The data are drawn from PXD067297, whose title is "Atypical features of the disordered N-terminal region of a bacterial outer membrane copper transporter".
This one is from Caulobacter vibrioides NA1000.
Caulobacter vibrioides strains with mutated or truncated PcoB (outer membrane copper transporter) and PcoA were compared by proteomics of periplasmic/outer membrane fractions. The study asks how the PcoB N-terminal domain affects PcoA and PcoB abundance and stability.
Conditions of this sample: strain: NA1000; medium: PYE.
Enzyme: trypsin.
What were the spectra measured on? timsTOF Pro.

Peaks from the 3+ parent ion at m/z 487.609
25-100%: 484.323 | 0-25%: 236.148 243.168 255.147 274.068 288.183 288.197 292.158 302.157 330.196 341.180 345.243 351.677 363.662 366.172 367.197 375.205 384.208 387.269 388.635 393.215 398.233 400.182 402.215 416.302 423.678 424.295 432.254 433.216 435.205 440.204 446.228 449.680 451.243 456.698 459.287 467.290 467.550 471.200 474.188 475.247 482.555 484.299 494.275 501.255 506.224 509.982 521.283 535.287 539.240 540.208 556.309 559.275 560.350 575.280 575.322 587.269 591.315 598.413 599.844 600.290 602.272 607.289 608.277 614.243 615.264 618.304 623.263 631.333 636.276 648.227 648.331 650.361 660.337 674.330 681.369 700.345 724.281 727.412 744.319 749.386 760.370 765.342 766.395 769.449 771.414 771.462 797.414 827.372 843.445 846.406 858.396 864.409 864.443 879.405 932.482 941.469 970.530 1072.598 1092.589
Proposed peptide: VYKTEAGDLPVLR, 99%
Mods: none; Elemental formula: C66H109N17O20; Calculated monoisotopic mass: 1459.8035 Da; Intensity explained: 32%; From protein: Lipoprotein-releasing system ATP-binding protein LolD 2 (lolD2, Q9A6Z7); Protein's organism: Caulobacter vibrioides; Residues the ladder does not order: K3-A6, V11-R13
Peak assignments:
- b5-H2O^2, 302.157
- y3, 387.269
- int(YKT), 393.215
- y4-NH3, 467.290
- b4-NH3, 475.247
- y4, 484.323
- y11^2, 599.844
- y12^2, 681.369
- b7, 749.386
- y7, 769.449
- b8-H2O, 846.406
- b8, 864.409